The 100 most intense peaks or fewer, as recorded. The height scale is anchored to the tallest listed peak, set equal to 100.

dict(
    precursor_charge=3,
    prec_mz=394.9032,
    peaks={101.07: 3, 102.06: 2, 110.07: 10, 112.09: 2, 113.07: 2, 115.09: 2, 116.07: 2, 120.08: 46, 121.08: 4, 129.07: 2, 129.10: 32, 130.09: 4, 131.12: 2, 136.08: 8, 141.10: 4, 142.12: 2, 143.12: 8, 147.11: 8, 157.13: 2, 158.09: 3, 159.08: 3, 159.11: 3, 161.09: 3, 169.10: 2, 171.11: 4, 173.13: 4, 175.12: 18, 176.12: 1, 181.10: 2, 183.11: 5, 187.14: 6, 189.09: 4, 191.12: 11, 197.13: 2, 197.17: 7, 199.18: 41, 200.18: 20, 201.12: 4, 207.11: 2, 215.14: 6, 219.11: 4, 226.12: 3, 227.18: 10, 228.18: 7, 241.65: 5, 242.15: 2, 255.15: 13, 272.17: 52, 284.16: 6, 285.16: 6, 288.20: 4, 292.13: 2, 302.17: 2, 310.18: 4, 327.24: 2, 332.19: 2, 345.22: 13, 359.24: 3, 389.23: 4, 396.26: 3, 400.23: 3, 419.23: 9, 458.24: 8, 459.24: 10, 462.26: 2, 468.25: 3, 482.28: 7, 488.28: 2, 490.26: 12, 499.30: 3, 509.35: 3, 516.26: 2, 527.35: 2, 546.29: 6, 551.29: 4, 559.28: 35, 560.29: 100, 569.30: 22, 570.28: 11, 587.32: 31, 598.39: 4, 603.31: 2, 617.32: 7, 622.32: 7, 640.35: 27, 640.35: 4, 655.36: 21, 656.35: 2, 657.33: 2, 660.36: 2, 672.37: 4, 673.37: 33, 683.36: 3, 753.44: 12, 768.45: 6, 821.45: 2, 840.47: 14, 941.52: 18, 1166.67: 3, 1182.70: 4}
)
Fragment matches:
  175.12 y1 +R
  288.20 y2 +L
  345.22 y3 +G
  482.28 y4 +H
  241.65 y4^2
  285.16 y5^2 +S
  640.35 y6 +A
  753.44 y7 +L
  840.47 y8 +S
  941.52 y9 +T
  158.09 y1-NH3
  462.26 y9-H2O^2
  821.45 b8-NH3
  1182.70 precursor
  110.07 Imm-H
  112.09 Imm-R-NH3
  176.12 y1 iso1
  242.15 y4^2 iso1
Proposed peptides:
1) KITSLASHGLR (confidence 0.90)
Modified residues: none
Formula: C51H91N17O15
Error: -0.2 ppm
Backbone bonds with an ion: 9 of 10
Protein: Calcium motive p-type ATPase, putative (Tb09.244.2570, Q38CW7)
Location: 539-549
Species: Trypanosoma brucei
Order not shown by the fragments: K1-I2

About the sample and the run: The sample was prepared from Trypanosoma brucei. Digestion: trypsin. The data come from Q Exactive. Fragments with a clear isotope pattern were recalculated as singly charged ions.